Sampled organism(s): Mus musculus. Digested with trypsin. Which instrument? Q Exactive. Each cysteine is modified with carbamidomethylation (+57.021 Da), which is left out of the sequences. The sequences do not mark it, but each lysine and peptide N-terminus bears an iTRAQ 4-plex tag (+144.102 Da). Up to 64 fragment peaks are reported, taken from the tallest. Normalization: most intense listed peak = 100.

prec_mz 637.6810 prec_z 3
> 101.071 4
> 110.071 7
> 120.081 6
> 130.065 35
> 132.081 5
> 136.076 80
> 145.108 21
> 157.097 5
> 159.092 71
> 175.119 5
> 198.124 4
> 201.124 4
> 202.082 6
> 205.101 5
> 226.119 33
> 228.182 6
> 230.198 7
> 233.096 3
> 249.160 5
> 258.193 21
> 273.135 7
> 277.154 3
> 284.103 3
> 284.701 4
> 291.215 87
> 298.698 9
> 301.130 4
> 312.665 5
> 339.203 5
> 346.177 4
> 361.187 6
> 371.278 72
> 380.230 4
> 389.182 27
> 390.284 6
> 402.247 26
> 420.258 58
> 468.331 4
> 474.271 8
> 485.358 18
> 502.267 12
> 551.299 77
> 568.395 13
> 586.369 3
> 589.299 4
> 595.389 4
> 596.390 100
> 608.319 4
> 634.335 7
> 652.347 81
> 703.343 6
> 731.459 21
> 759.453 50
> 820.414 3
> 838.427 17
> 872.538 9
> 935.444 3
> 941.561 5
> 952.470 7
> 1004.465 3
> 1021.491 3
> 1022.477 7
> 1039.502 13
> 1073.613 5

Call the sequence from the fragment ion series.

The 3+ precursor at m/z 637.6810 corresponds to a neutral mass of 1910.021 Da.

The y ladder begins at 19.018 (water plus a proton) and is read from the C-terminus:
y1 291.215: +272.197 = K(+144.10)
y2 420.258: +129.043 = E
y3 551.299: +131.041 = M
y4 652.347: +101.048 = T
y5 838.427: +186.080 = W
y6 952.470: +114.043 = N
y7 1039.502: +87.032 = S
How far from the last y ion to MH+? 871.53 = an unresolved gap

b ladder, read from the N-terminal end, beginning with a proton (1.007):
b1 258.193: +257.186 = L/I with the terminal +144.10
b2 371.278: +113.085 = L/I
b3 468.331: +97.053 = P
b4 596.390: +128.059 = Q
b5 759.453: +163.063 = Y
b6 872.538: +113.085 = L/I
b8 1073.613: +201.075 = perhaps N + S (order unknown)

Record: peptide ILPQYLSNWTMEK, matched; mass 1910.022 Da, calculated. The masses do not tell L from I, so that choice is not read from the ladders.

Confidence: 99%
Identified fragments: b4 at 596.390; y1 at 291.215; y4 at 652.347; imm(Y) at 136.076; y3 at 551.299; b2 at 371.278; imm(W) at 159.092; y2 at 420.258; b5 at 759.453; internal PQ at 226.119; internal PQY at 389.182; y2-H2O at 402.247; b1 at 258.193; tag ion at 145.108; a5 at 731.459; y5 at 838.427; y7 at 1039.502; a4 at 568.395; internal LPQY at 502.267; b6 at 872.538; y7-NH3 at 1022.477; a1 at 230.198; internal NW-CO at 273.135; y6 at 952.470; y4-H2O at 634.335; internal PQYLSN at 703.343; internal SN at 202.082; internal TM-CO at 205.101; internal YL-CO at 249.160; internal LPQ at 339.203; b7-H2O at 941.561; b8 at 1073.613; internal PQ-CO at 198.124; imm(Q) at 101.071; b3 at 468.331; internal LS at 201.124; internal NW at 301.130; internal PQYLS at 589.299; y6-NH3 at 935.444; internal YL at 277.154; internal TM at 233.096; y5-H2O at 820.414; y7-H2O at 1021.491